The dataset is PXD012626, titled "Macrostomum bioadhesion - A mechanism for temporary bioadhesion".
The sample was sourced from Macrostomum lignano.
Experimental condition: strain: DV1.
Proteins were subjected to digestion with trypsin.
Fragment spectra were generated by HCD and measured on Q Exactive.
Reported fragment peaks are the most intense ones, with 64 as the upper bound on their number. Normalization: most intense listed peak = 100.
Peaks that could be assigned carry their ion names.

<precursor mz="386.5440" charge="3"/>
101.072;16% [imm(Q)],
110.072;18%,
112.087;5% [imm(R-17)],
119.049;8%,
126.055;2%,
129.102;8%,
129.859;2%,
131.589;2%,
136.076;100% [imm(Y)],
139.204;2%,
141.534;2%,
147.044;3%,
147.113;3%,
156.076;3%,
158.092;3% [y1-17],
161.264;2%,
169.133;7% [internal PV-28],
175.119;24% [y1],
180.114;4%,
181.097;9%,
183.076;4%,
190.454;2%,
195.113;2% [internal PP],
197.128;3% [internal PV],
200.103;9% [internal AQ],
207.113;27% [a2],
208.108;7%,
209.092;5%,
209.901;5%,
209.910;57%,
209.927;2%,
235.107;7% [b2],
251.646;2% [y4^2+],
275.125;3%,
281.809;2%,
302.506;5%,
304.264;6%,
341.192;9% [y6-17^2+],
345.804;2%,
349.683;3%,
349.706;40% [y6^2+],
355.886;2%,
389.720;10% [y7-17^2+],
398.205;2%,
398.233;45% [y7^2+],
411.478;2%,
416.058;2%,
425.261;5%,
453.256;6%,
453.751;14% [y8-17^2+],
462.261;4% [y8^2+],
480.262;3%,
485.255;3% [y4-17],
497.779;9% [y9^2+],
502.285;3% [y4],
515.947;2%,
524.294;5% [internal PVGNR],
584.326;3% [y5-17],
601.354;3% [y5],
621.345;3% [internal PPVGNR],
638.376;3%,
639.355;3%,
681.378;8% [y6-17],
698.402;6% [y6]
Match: YAQPPVGNRR (very strong)
Modifications: none | Intensity explained: 64% | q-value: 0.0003 | Observed mass: 1156.610 Da | Order not fixed by the main ion series: G7-R9